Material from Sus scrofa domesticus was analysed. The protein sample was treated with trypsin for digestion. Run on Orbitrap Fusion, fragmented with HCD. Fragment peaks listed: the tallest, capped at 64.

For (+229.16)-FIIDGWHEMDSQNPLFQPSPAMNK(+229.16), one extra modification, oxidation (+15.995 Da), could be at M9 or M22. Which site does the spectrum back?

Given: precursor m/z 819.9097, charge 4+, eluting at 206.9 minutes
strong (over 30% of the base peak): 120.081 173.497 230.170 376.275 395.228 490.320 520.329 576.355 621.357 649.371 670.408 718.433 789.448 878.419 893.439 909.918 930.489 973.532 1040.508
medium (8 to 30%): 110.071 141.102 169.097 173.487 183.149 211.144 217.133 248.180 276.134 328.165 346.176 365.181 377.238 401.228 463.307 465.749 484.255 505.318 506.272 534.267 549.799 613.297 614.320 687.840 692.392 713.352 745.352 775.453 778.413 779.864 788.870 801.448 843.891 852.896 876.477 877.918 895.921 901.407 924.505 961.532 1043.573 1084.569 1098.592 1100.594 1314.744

The modification must be on M9, not on M22, to fit y5 at 789.448, b13^2 at 909.918 and y7 at 973.532. The site is M9, and the peptide is written (+229.16)-FIIDGWHEM(+15.99)DSQNPLFQPSPAMNK(+229.16).

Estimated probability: 99%
What each peak is:
110.07	Imm-H
120.08	Imm-F
141.10	int. PA-CO
169.10	int. PA
183.15	int. PL-CO
211.14	int. PL
230.17	whole tag
276.13	int. FQ
376.28	y1
377.24	b1
395.23	y5^2
490.32	b2
549.80	b7^2
614.32	b8^2
621.36	y3
687.84	b9^2
692.39	y4
718.43	b4
745.35	b10^2
775.45	b5
778.41	y12-NH3^2
779.86	b11-H2O^2
788.87	b11^2
789.45	y5
843.89	b12-H2O^2
852.90	b12^2
876.48	y6
901.41	b13-NH3^2
909.92	b13^2
961.53	b6
973.53	y7
1084.57	y8-NH3
1098.59	b7